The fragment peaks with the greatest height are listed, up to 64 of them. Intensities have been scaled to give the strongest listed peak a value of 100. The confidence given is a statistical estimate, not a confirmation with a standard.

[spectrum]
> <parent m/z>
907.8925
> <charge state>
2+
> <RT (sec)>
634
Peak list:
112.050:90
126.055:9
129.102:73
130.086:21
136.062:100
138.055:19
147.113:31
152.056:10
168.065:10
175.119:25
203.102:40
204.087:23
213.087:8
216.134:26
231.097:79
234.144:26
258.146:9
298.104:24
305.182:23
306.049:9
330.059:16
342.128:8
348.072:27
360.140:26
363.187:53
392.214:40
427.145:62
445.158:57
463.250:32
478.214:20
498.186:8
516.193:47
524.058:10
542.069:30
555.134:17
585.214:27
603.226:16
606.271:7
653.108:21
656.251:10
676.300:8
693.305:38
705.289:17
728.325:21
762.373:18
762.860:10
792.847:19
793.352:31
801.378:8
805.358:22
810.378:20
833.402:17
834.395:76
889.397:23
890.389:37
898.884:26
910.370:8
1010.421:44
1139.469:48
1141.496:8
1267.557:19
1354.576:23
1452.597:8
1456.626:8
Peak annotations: y1-H2O (129.10) | y1-NH3 (130.09) | y1 (147.11) | a2 (203.10) | b2-H2O (213.09) | b2 (231.10) | y2-H2O (258.15) | b3-H2O (342.13) | b3 (360.14) | y3 (363.19) | y4 (478.21) | y5 (606.27) | y6 (693.31) | y13^2 (728.33) | y14^2 (792.85) | y14^2+i (793.35) | b7 (805.36) | p-H2O^2 (898.88) | y9 (1010.42) | y10 (1139.47) | y11 (1267.56) | b13 (1452.60)
Sequences that fit:
1. TEETSKETSESQDSEK | confident
Modifications: none
Theoretical neutral mass: 1813.7701 Da
Explained intensity: 37%
Protein: Small ribosomal subunit protein mS31 (MRPS31, Q92665)
Residues: 77-92
Protein's organism: Homo sapiens

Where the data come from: The sample derives from Homo sapiens. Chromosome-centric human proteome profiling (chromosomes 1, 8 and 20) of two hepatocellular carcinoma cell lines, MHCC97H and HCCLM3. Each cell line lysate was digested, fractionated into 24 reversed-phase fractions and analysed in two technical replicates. Recorded for this sample: run type: fraction series; strain: MHCC97H; material: cells; health: hepatocellular carcinoma; method: Q Exactive, data-dependent LC-MS/MS. Peptide fragmentation: HCD.